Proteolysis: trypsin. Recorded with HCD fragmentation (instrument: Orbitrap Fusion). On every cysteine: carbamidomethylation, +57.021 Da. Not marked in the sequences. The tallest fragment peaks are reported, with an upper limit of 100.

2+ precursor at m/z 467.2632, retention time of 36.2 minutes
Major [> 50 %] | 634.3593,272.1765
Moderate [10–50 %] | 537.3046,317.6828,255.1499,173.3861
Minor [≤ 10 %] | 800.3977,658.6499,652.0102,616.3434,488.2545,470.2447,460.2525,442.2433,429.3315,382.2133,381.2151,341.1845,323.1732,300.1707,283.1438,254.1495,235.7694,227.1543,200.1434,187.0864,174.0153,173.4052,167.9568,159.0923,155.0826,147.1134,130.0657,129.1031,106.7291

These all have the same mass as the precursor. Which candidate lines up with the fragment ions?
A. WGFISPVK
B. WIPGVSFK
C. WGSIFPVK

B; WIPGVSFK. Matched ions (b and y): 2 for A, 6 for B and 1 for C.

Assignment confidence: probable, 95%
Peaks accounted for:
129.10 → y1-H2O
147.11 → y1
155.08 → int(PG)
159.09 → W immonium
254.15 → int(PGV)
272.18 → a2
300.17 → b2
317.68 → y6++
341.18 → int(PGVS)
381.22 → y3
488.25 → int(PGVSF)
537.30 → y5
616.34 → y6-H2O
634.36 → y6